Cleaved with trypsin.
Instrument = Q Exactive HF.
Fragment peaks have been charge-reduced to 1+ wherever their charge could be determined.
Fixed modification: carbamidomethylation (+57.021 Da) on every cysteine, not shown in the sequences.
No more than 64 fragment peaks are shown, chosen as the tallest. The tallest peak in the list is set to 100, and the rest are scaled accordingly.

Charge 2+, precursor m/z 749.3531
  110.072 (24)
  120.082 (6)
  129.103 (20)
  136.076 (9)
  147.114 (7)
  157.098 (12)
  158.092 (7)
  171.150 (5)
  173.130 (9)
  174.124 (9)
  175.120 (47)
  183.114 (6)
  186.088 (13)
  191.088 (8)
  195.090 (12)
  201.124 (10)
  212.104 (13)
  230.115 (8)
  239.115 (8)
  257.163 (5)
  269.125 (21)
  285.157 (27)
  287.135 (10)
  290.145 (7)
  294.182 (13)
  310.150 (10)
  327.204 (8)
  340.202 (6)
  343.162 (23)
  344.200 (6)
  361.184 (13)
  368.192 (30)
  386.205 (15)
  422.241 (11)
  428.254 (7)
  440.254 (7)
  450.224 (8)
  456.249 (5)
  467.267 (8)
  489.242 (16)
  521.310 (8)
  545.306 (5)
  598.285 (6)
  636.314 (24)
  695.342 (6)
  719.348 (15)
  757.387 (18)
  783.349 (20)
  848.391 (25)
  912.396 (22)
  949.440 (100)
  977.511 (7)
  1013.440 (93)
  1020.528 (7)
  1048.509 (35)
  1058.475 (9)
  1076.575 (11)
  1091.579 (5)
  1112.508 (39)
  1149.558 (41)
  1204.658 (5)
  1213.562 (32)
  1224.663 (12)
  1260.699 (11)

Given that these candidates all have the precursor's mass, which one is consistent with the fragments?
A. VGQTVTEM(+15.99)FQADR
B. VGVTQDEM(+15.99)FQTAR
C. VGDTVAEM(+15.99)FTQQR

A, i.e. VGQTVTEM(+15.99)FQADR. The b and y ions that match come to 13 for A, 3 for B and 2 for C.

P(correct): 99%
Identified fragments: 949.440 y8-CH4SO, 1013.440 y8, 175.120 y1, 1149.558 y10-CH4SO, 1112.508 y9, 1048.509 y9-CH4SO, 1213.562 y10, 368.192 b4-H2O, 285.157 b3, 848.391 y7-CH4SO, 636.314 y5, 912.396 y7, 269.125 internal GQT-H2O, 129.103 a2, 783.349 y6, 489.242 y4, 386.205 b4, 719.348 y6-CH4SO, 361.184 y3, 212.104 internal QT-H2O, 186.088 internal GQ, 157.098 b2, 201.124 internal TV, 287.135 internal GQT, 173.130 internal TV-CO, 230.115 internal QT, 467.267 b5-H2O, 290.145 y2, 158.092 y1-NH3, 183.114 internal TV-H2O, 120.082 immonium F, 257.163 a3